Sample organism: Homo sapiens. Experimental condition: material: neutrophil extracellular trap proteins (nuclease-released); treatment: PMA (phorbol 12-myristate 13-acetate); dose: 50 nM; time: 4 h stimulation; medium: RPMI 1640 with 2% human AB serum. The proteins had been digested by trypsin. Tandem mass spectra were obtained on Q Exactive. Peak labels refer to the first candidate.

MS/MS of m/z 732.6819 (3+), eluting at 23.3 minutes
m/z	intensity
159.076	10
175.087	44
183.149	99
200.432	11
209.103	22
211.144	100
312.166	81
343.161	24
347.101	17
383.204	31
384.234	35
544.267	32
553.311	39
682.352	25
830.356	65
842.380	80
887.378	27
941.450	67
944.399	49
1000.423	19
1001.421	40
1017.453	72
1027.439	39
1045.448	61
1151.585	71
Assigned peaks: 312.166 = y3 +HGV | 383.204 = y4 +A | 553.311 = y6 +GL | 682.352 = y7 +E | 842.380 = y8 +C[+57.0215] | 941.450 = y9 +V | 1151.585 = y11 +PL | 384.234 = b4 | 544.267 = b5 +C[+57.0215] | 830.356 = b8 +NGD | 887.378 = b9 +G | 944.399 = b10 +G | 1045.448 = b11 +T | 1027.439 = b11-H2O | 1017.453 = a11 | 159.076 = int GT | 183.149 = int PL-CO | 209.103 = int AH | 211.144 = int PL | 347.101 = int C[+57.0215]EG
Peptide: RGGIC[+57.0215]NGDGGTPLVC[+57.0215]EGLAHGV [almost certain]
Modified residues: carbamidomethylation on C5 and carbamidomethylation on C15
Precursor error: +1.2 ppm
Share of listed intensity explained: 88%
Protein match: Azurocidin (AZU1, P20160)
Residues: 193-214
Order taken from the database: R1-I4, N6-D8, P12-L13, G17-L18, H20-V22